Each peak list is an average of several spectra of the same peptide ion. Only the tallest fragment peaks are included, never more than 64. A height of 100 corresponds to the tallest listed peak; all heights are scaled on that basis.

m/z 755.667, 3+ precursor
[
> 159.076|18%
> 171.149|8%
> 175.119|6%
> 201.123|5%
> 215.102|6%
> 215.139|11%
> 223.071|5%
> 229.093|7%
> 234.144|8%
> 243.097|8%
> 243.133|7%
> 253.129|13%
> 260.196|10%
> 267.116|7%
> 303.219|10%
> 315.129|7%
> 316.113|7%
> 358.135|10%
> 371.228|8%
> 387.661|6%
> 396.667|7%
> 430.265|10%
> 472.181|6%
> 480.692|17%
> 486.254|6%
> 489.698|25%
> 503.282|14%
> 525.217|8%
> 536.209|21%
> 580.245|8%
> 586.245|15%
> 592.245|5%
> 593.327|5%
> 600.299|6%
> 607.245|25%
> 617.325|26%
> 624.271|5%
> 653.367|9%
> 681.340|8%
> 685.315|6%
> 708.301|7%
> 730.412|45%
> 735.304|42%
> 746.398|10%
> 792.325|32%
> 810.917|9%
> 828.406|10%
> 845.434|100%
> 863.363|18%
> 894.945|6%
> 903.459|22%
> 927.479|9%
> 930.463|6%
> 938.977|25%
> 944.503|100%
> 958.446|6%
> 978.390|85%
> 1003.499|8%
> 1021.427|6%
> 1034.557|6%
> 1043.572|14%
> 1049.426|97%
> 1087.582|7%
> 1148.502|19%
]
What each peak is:
* 260.196 = y2
* 503.282 = y4
* 617.325 = y5
* 730.412 = y6
* 845.434 = y7
* 944.503 = y8
* 1043.572 = y9
* 371.228 = y3-18
* 486.254 = y4-17
* 600.299 = y5-17
* 828.406 = y7-17
* 927.479 = y8-17
* 315.129 = internal GADA
* 358.135 = internal NNE
Proposed peptide: M(ox)S(ph)EQHAQGADAVVDLNNELK
Conf.: 90%
Calculated monoisotopic mass: 2263.9780 Da; Cleavages seen: 7 of 19; Taxon: Escherichia coli; Order taken from the database: M1-A11, N17-E18, L19-K20

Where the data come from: This sample is of Escherichia coli origin. Fragmentation method: HCD.